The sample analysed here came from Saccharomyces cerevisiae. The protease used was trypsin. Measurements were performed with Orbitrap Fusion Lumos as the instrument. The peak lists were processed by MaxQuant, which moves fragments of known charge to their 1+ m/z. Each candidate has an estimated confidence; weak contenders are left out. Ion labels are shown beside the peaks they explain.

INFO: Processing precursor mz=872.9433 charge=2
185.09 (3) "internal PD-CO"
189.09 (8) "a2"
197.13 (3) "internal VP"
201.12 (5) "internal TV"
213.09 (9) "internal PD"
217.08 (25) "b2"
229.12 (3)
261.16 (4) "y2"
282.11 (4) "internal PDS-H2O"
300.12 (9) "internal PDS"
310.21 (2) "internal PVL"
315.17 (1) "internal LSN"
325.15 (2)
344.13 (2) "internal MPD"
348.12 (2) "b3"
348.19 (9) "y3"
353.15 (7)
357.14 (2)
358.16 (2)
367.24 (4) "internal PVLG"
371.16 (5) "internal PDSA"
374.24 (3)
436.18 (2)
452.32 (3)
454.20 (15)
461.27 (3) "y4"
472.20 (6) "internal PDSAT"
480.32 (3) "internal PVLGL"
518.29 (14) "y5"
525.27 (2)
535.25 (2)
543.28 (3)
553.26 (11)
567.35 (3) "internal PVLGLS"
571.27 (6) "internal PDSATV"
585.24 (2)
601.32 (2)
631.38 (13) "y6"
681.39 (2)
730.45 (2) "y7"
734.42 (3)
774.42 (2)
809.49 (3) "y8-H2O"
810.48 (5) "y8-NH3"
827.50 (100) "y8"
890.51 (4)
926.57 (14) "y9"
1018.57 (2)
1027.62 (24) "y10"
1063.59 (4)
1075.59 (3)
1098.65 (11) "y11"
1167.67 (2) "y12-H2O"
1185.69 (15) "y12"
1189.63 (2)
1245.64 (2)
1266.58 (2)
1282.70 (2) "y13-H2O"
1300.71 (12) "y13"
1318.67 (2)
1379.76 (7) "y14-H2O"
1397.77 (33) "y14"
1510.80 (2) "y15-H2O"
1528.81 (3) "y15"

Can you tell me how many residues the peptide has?
Length: 17 residues.

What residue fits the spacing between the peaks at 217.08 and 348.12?
The gap is 131.04, which matches methionine (M), residue mass 131.04.

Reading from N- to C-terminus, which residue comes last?
Lysine, K.

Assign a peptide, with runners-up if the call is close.
1) SEMPDSATVPVLGLSNK - 99%

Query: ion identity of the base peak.
The peak at m/z 827.50 is the ion y8, which here means the last 8 residues (PVLGLSNK), charge 1+.

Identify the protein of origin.
Elongator complex protein 2 (ELP2, P42935), residues 487 to 503.

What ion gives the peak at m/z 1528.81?
For m/z 1528.81, the assignment is y15: the last 15 residues (MPDSATVPVLGLSNK), charge 1+.

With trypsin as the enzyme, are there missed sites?
Missed sites: 0.